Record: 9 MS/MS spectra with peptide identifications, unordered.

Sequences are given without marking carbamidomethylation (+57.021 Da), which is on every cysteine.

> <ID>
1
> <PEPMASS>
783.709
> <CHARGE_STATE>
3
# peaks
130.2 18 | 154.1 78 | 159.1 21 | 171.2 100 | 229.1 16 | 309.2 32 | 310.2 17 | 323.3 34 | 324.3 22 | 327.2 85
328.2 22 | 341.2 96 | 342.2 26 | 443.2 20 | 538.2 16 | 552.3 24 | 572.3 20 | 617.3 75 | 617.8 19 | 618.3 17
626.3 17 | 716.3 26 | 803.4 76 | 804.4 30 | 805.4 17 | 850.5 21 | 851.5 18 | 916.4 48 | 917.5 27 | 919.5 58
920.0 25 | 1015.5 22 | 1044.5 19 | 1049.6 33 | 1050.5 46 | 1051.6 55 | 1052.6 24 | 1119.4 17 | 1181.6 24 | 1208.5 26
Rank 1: FGGLDAEENWSQVLSVGEQQR
Confidence: fairly confident, 90%
PTMs: none
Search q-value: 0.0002
Organism: Trichodesmium erythraeum
Marked peaks: 617.3: y5, 309.2: y5++, 716.3: y6, 803.4: y7, 916.4: y8, 1015.5: y9, 572.3: y10++, 1044.5: y18++, 1119.4: b10, 159.1: W immonium, 804.4: y7 iso1, 917.5: y8 iso1

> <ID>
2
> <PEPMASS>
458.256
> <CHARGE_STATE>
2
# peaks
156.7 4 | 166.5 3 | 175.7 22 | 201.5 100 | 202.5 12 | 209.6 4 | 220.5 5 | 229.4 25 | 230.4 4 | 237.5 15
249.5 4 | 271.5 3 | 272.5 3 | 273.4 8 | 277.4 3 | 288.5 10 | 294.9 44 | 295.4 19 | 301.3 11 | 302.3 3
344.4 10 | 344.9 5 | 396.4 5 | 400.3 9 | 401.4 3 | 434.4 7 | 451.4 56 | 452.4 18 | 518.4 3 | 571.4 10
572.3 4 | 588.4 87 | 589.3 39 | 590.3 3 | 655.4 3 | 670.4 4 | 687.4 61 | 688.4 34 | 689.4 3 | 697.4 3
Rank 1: DIVHYLR
Confidence: confident, 99%
PTMs: none
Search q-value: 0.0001
Organism: Trichodesmium erythraeum
Marked peaks: 288.5: y2, 451.4: y3, 588.4: y4, 294.9: y4++, 687.4: y5, 344.4: y5++, 229.4: b2, 434.4: y3-NH3, 571.4: y4-NH3, 670.4: y5-NH3, 452.4: y3 iso1, 572.3: y4-NH3 iso1, 589.3: y4 iso1, 688.4: y5 iso1

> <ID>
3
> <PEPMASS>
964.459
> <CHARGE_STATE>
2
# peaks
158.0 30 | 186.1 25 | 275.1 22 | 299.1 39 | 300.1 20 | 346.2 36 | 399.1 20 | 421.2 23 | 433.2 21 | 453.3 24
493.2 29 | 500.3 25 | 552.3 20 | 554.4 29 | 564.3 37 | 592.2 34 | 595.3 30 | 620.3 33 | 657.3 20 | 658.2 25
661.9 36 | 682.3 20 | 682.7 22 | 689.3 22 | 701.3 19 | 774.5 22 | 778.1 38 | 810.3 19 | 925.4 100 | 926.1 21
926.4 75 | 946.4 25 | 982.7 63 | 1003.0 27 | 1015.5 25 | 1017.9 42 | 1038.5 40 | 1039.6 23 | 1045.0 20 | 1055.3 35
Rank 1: NAIDSEMEIPTYAFAGAK
Confidence: fairly confident, 90%
PTMs: none
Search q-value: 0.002
Organism: Trichodesmium erythraeum
Marked peaks: 275.1: y3, 346.2: y4, 493.2: y5, 564.3: y6, 925.4: y9, 1038.5: y10, 186.1: b2, 299.1: b3, 158.0: a2, 1039.6: y10 iso1

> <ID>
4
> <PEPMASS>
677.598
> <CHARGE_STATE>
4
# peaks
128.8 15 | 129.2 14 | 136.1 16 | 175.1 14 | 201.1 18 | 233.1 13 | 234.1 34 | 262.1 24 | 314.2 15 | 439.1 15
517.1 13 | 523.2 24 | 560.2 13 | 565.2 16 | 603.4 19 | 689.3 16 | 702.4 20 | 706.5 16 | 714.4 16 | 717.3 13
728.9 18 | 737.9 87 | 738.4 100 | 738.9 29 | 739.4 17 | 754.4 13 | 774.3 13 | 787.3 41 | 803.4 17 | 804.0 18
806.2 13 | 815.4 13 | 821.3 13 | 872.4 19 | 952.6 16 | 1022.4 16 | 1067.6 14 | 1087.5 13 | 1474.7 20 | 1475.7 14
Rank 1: NFSSEQQAELVPYFDHLVTNLKK
Confidence: confident, 99%
PTMs: none
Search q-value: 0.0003
Organism: Trichodesmium erythraeum
Marked peaks: 603.4: y5, 702.4: y6, 815.4: y7, 952.6: y8, 1067.6: y9, 689.3: y11++, 1474.7: y12, 737.9: y12++, 262.1: b2, 175.1: b3++, 565.2: b5, 821.3: b7, 728.9: y12-H2O++, 803.4: b7-H2O, 234.1: a2, 787.3: y13++ or y20+++, 136.1: Y immonium, 1475.7: y12 iso1

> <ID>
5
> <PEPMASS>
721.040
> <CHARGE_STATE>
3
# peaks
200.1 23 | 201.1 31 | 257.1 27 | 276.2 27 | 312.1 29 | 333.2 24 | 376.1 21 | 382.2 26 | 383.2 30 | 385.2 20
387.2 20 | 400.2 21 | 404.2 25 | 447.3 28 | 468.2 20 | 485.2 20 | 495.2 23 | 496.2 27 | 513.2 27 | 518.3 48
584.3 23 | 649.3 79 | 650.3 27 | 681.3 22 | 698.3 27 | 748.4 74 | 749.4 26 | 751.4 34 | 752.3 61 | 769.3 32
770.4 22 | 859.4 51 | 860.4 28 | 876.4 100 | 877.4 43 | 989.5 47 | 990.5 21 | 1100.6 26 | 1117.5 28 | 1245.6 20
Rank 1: QAEAIANAFQQIQVMANSVK
Confidence: confident, 99%
PTMs: none
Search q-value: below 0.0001
Organism: Trichodesmium erythraeum
Marked peaks: 333.2: y3, 447.3: y4, 518.3: y5, 649.3: y6, 748.4: y7, 876.4: y8, 989.5: y9, 1117.5: y10, 1245.6: y11, 200.1: b2, 400.2: b4, 513.2: b5, 257.1: b5++, 584.3: b6, 698.3: b7, 769.3: b8, 385.2: b8++, 859.4: y8-NH3, 1100.6: y10-NH3, 312.1: b3-NH3, 382.2: b4-H2O, 383.2: b4-NH3, 496.2: b5-NH3, 681.3: b7-NH3, 751.4: b8-H2O, 752.3: b8-NH3, 485.2: a5, 495.2: b5-H2O or y9++, 650.3: y6 iso1, 749.4: y7 iso1, 860.4: y8-NH3 iso1, 877.4: y8 iso1, 990.5: y9 iso1

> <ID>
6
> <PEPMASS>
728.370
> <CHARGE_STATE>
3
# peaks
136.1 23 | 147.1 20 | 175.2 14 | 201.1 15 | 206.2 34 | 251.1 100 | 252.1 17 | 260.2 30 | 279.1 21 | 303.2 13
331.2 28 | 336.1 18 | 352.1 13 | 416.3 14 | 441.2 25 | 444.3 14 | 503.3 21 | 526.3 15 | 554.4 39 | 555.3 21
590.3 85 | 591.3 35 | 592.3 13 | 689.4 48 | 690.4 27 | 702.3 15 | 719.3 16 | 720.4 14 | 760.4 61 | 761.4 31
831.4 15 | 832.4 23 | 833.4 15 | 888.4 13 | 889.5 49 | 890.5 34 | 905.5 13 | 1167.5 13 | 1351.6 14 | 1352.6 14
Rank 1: MFGFVHLYNGQEAVSSGVIK
Confidence: confident, 99%
PTMs: none
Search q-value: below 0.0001
Organism: Trichodesmium erythraeum
Marked peaks: 147.1: y1, 260.2: y2, 416.3: y4, 503.3: y5, 590.3: y6, 689.4: y7, 760.4: y8, 889.5: y9, 1351.6: y13, 279.1: b2, 336.1: b3, 719.3: b6, 832.4: b7, 702.3: b6-NH3, 251.1: a2, 136.1: Y immonium, 591.3: y6 iso1, 690.4: y7 iso1, 761.4: y8 iso1, 833.4: b7 iso1, 890.5: y9 iso1, 1352.6: y13 iso1

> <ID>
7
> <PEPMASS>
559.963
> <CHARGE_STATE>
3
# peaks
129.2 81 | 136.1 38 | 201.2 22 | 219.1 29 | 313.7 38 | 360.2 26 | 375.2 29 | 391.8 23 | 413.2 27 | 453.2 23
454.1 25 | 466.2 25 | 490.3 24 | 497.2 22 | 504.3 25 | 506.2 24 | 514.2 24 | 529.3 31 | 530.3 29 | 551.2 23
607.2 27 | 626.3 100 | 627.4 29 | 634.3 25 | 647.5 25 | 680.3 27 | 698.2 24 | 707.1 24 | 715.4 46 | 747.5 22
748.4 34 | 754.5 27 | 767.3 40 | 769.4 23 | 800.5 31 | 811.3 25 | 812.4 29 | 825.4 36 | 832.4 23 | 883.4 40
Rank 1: GM[Oxidation]HGGEIIIKPPAEGR
Confidence: fairly confident, 90%
PTMs: oxidation on M2
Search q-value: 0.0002
Organism: Trichodesmium erythraeum
Marked peaks: 529.3: y5, 626.3: y6, 313.7: y6++, 754.5: y7, 698.2: b7, 811.3: b8, 680.3: b7-H2O, 627.4: y6 iso1

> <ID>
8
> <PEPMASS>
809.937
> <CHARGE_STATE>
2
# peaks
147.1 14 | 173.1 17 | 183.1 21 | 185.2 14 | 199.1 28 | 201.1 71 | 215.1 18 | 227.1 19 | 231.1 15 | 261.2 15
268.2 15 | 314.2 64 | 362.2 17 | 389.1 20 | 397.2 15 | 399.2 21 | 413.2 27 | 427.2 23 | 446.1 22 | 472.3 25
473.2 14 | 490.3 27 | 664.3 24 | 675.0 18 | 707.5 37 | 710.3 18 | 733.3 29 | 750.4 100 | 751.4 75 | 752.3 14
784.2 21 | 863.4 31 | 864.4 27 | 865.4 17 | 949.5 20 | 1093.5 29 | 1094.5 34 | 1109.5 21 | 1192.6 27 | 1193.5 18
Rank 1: EAIIVTELPYQTNK
Confidence: confident, 99%
PTMs: none
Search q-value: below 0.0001
Organism: Trichodesmium erythraeum
Marked peaks: 147.1: y1, 261.2: y2, 362.2: y3, 490.3: y4, 750.4: y6, 863.4: y7, 1093.5: y9, 1192.6: y10, 201.1: b2, 314.2: b3, 427.2: b4, 472.3: y4-H2O, 733.3: y6-NH3, 183.1: b2-H2O, 173.1: a2, 399.2: a4, 1193.5: y10 iso1

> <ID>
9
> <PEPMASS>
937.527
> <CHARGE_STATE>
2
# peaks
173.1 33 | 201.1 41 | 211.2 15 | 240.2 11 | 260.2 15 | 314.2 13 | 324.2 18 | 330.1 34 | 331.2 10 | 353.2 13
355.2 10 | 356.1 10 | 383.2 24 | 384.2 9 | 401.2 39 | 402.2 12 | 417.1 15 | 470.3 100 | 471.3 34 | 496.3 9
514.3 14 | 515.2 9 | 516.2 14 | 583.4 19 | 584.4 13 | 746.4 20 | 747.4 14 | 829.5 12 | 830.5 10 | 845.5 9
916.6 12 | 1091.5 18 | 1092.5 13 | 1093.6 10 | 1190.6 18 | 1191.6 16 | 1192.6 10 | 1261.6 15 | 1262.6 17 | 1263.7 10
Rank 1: SLEALVCNAAVYLPLLK
Confidence: confident, 99%
PTMs: only the fixed ones
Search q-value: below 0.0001
Organism: Trichodesmium erythraeum
Marked peaks: 260.2: y2, 470.3: y4, 583.4: y5, 746.4: y6, 845.5: y7, 916.6: y8, 1261.6: y11, 201.1: b2, 330.1: b3, 401.2: b4, 514.3: b5, 355.2: y3-H2O, 383.2: b4-H2O, 496.3: b5-H2O, 173.1: a2, 384.2: b4-H2O iso1, 402.2: b4 iso1, 471.3: y4 iso1

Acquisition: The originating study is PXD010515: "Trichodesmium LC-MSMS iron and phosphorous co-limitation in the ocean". This one is from Trichodesmium erythraeum IMS101. Experimental condition: strain: IMS101. Digested with trypsin. The instrument in this experiment was Orbitrap Fusion. The fragment scans are low resolution (about ±0.5 m/z).